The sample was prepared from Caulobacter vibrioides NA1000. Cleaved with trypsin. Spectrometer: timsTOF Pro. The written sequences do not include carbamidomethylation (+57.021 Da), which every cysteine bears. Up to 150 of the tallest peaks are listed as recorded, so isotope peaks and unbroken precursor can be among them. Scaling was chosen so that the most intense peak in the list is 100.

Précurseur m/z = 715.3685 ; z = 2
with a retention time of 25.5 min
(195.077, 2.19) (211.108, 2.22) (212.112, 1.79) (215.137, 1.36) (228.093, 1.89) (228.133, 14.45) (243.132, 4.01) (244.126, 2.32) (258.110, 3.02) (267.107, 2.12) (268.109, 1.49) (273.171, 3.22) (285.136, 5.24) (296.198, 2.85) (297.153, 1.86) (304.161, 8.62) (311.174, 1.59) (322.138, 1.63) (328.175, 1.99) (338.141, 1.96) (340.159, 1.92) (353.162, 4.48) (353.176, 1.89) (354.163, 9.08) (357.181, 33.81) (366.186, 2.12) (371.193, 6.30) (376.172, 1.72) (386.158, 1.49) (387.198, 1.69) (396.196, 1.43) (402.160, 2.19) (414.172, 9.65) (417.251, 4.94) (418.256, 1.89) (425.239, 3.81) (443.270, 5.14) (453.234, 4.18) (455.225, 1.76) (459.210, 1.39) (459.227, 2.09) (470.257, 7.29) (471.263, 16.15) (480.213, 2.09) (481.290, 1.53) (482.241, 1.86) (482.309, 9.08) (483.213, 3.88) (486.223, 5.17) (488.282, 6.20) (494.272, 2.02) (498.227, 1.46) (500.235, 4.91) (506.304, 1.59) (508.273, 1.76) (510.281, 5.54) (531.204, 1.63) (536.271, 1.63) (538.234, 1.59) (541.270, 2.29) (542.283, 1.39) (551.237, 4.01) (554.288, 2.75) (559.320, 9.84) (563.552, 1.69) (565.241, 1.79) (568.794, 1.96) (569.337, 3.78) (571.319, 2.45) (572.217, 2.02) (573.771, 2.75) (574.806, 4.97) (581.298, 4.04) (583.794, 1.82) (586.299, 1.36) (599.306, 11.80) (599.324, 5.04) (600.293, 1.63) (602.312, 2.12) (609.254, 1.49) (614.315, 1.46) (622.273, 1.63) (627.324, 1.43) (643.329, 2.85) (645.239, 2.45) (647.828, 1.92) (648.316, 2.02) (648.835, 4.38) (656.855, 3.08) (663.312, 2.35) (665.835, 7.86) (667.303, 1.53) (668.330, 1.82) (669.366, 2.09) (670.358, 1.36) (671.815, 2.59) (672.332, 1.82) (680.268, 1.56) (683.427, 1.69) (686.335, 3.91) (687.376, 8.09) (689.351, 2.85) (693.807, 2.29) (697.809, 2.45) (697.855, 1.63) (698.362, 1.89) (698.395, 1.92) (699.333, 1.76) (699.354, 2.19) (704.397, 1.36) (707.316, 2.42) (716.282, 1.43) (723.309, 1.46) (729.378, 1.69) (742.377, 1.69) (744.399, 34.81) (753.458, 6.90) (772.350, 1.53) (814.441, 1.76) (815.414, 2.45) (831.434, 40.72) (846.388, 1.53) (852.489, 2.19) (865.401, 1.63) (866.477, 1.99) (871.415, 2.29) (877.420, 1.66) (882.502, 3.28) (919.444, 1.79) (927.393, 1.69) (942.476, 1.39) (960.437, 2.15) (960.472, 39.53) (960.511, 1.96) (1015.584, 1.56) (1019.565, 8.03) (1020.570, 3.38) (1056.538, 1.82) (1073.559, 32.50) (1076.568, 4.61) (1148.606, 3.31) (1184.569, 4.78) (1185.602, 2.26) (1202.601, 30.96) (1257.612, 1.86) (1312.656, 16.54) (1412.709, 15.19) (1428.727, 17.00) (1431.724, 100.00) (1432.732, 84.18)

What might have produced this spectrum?
VQELESGQAALER
Match confidence: 99%

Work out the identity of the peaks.
304.161 (y2), 417.251 (y3), 488.282 (y4), 559.320 (y5), 687.376 (y6), 744.399 (y7), 831.434 (y8), 960.472 (y9), 1073.559 (y10), 1202.601 (y11), 665.835 (y12^2+), 228.133 (b2), 357.181 (b3), 470.257 (b4), 599.306 (b5), 686.335 (b6), 871.415 (b8), 471.263 (y4-NH3), 669.366 (y6-H2O), 670.358 (y6-NH3), 942.476 (y9-H2O), 1056.538 (y10-NH3), 1312.656 (y12-H2O), 211.108 (b2-NH3), 453.234 (b4-NH3), 581.298 (b5-H2O), 668.330 (b6-H2O), 215.137 (internal EL-CO), 243.132 (internal EL), 258.110 (internal QE), 371.193 (internal QEL), 402.160 (internal ESGQ), 459.210 (internal ELES), 500.235 (internal QELE), 418.256 (y3 M+1)

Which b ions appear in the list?
b2, b3, b4, b5, b6 and b8.

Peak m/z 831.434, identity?
The signal at m/z 831.434 corresponds to y8, namely the last 8 residues (SGQAALER), charge 1+.